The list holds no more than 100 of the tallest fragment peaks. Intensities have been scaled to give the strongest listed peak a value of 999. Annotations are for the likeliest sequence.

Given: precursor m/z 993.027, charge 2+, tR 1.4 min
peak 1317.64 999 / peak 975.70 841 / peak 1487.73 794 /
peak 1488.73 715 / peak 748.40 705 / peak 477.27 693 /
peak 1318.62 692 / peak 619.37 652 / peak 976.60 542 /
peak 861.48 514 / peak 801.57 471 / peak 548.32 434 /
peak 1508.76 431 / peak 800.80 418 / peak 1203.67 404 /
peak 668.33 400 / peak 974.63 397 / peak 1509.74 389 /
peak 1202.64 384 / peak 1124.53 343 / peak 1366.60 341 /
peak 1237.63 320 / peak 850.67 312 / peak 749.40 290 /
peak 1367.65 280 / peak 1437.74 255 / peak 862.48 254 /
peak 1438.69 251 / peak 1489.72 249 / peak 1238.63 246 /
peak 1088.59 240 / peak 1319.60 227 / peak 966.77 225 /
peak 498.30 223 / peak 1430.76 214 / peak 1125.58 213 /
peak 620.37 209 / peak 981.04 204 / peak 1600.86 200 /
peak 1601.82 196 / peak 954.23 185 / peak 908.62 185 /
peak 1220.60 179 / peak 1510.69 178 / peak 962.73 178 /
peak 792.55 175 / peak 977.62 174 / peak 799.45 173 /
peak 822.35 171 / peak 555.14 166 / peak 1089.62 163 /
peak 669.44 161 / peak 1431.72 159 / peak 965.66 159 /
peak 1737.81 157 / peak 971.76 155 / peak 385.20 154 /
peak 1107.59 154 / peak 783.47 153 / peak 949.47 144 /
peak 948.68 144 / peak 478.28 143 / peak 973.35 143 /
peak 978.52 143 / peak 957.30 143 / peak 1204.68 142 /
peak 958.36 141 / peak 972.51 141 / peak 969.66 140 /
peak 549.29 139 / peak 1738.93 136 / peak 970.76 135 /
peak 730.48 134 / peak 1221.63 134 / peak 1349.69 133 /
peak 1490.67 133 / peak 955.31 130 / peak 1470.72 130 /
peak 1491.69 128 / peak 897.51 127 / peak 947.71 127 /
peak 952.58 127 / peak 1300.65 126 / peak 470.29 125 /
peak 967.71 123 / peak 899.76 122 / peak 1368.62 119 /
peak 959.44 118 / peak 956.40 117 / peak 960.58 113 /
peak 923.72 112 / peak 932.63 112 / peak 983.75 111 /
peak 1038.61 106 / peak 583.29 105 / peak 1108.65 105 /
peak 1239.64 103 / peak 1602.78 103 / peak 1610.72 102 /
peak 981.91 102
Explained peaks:
y4: 477.27
y5: 548.32
y6: 619.37
y7: 748.40
y8: 861.48
y9: 974.63
y10: 1088.59
y11: 1202.64
y12: 1317.64
y13: 1430.76
y14: 1487.73
y15: 1600.86
y15(2+): 800.80
y16(2+): 850.67
b4: 385.20
b5: 498.30
b7: 668.33
b8: 783.47
b9: 897.51
b11: 1124.53
b12: 1237.63
b13: 1366.60
b14: 1437.74
b15: 1508.76
b17: 1737.81
y12-17: 1300.65
y14-17: 1470.72
b11-17: 1107.59
b12-17: 1220.60
b13-17: 1349.69
a5: 470.29
y4 iso1: 478.28
y5 iso1: 549.29
y6 iso1: 620.37
b7 iso1: 669.44
y7 iso1: 749.40
y8 iso1: 862.48
y10 iso1: 1089.62
b11-17 iso1: 1108.65
b11 iso1: 1125.58
b12-17 iso1: 1221.63
b12 iso1: 1238.63
y12 iso1: 1318.62
b13 iso1: 1367.65
y13 iso1: 1431.72
b14 iso1: 1438.69
y14 iso1: 1488.73
b15 iso1: 1509.74
y15 iso1: 1601.82
b17 iso1: 1738.93
Top hit: ADVVLGLDNNLLEAATQTK - 0.99
Modified residues: none; Matched intensity: 64%; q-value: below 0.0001; Measured neutral mass: 1984.039 Da; Residues whose order the peaks leave open: A1-V3, T16-Q17, T18-K19

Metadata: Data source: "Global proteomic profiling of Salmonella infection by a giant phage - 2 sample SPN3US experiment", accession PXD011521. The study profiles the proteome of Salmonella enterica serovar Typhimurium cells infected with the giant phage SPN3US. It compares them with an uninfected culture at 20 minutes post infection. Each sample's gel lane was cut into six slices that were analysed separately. Proteins were cut into peptides with trypsin. Analysis was carried out on LTQ Orbitrap Velos. Fragments were measured at unit resolution, so match them within 0.5 m/z.